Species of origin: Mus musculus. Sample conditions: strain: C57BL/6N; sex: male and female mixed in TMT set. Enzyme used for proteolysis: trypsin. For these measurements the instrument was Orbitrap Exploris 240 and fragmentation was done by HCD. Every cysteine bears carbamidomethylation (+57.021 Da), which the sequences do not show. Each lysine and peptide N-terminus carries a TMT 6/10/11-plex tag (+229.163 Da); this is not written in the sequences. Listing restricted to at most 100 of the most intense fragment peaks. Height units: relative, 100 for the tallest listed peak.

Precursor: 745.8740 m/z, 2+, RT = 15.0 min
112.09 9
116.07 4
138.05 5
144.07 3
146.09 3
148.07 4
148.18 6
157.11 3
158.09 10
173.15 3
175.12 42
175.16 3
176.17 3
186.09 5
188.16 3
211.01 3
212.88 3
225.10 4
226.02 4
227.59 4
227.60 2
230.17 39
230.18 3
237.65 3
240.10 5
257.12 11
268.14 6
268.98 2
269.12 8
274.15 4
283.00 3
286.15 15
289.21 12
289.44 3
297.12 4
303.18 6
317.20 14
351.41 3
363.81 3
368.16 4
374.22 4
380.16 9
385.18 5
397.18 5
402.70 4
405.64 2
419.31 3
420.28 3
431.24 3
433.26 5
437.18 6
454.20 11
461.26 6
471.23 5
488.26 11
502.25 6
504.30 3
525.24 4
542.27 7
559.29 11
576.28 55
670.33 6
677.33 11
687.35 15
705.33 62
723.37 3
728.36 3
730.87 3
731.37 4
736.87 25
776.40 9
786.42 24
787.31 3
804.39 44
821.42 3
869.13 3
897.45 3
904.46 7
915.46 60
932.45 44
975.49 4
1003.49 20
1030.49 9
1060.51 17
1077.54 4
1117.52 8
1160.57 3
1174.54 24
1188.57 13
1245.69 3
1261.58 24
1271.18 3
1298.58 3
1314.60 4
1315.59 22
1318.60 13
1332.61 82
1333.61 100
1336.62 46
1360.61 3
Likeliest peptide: SGSDEVQAGQQR
Probability: 99%
Alternatives: nothing close
Formula: C56[13C]4H100N19[15N]O24 | Cleavages seen: 11 of 11 | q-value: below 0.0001
Annotation:
ion	m/z
y1 +R	175.12
y2 +Q	303.18
y3 +Q	431.24
y4 +G	488.26
y5 +A	559.29
y6 +Q	687.35
y7 +V	786.42
y8 +E	915.46
y9 +D	1030.49
y10 +S	1117.52
y11 +G	1174.54
b1 +S	317.20
b2 +G	374.22
b3 +S	461.26
b4 +D	576.28
b5 +E	705.33
b6 +V	804.39
b7 +Q	932.45
b8 +A	1003.49
b9 +G	1060.51
b10 +Q	1188.57
y1-H2O	157.11
y1-NH3	158.09
y2-NH3	286.15
y4-NH3	471.23
y5-NH3	542.27
y6-NH3	670.33
y8-H2O	897.45
a1	289.21
a3	433.26
a5	677.33
a6	776.40
a7	904.46
a8	975.49
a10	1160.57
prec-H2O²⁺	736.87
int GQ	186.09
int QQ	257.12
int QAGQ	385.18
R-NH3 immonium	112.09
whole tag	230.17